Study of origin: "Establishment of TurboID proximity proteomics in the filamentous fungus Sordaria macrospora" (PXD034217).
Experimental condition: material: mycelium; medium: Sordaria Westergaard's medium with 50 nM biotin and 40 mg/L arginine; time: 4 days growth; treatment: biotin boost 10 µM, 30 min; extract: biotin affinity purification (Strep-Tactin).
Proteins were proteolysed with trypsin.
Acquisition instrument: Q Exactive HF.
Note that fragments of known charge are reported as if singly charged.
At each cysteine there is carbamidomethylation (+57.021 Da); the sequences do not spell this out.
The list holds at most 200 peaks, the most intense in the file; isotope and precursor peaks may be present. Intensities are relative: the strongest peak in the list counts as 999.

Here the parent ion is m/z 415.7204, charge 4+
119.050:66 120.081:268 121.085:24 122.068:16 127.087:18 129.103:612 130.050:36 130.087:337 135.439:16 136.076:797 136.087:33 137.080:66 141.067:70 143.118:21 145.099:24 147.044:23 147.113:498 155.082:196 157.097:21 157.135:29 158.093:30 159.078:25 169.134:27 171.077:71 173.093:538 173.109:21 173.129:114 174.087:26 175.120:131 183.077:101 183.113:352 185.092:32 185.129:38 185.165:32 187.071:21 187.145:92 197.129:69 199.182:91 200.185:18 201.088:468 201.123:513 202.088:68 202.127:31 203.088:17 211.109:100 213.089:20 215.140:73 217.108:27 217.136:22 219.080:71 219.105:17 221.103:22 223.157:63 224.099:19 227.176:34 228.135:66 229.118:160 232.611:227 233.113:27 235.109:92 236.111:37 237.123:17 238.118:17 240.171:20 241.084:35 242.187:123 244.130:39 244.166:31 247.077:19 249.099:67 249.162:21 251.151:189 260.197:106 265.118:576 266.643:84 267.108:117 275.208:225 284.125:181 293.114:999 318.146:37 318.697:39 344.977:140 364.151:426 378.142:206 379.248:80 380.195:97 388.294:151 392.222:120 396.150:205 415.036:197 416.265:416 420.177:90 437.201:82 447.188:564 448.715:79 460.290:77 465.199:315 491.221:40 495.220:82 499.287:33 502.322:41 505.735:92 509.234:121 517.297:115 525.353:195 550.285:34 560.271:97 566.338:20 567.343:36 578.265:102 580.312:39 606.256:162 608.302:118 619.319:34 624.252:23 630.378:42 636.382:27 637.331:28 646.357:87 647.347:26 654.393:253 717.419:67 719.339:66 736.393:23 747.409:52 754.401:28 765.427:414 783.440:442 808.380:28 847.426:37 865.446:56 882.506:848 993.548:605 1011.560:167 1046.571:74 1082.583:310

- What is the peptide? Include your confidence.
  1. YEATIAEVEEHLKK | near certain, 99%

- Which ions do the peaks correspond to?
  [(129.10, "y1-H2O"), (130.09, "y1-NH3"), (136.08, "Imm-Y"), (137.08, "Imm-Y M+1"), (145.10, "AT-CO internal"), (147.11, "y1"), (155.08, "AT-H2O internal"), (157.14, "IA-CO internal"), (173.09, "AT internal"), (183.08, "EA-H2O internal"), (185.13, "IA internal"), (187.15, "TI-CO internal"), (197.13, "TI-H2O internal"), (201.09, "EA internal"), (201.12, "EV-CO internal"), (202.13, "EV-CO internal M+1"), (211.11, "EV-H2O internal"), (215.14, "TI internal"), (223.16, "HL-CO internal"), (229.12, "EV internal"), (242.19, "LK internal"), (249.10, "EH-H2O internal"), (251.15, "HL internal"), (265.12, "a2"), (267.11, "EH internal"), (275.21, "y2"), (293.11, "b2"), (318.70, "y5-H2O^2"), (364.15, "b3"), (378.14, "EEH-H2O internal"), (379.25, "HLK internal"), (380.20, "EHL internal"), (388.29, "y3"), (392.22, "y6^2"), (396.15, "EEH internal"), (437.20, "a4"), (447.19, "b4-H2O"), (465.20, "b4"), (495.22, "VEEH internal"), (509.23, "EEHL internal"), (525.35, "y4"), (560.27, "b5-H2O"), (636.38, "y5-H2O"), (654.39, "y5"), (765.43, "y6-H2O"), (783.44, "y6"), (882.51, "y7"), (993.55, "y8-H2O"), (1011.56, "y8"), (1082.58, "y9")]

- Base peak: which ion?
  m/z: 293.114 | Ion: b2 | Description: the first 2 residues (YE), charge 1+

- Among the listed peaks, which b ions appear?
  b2, b3 and b4.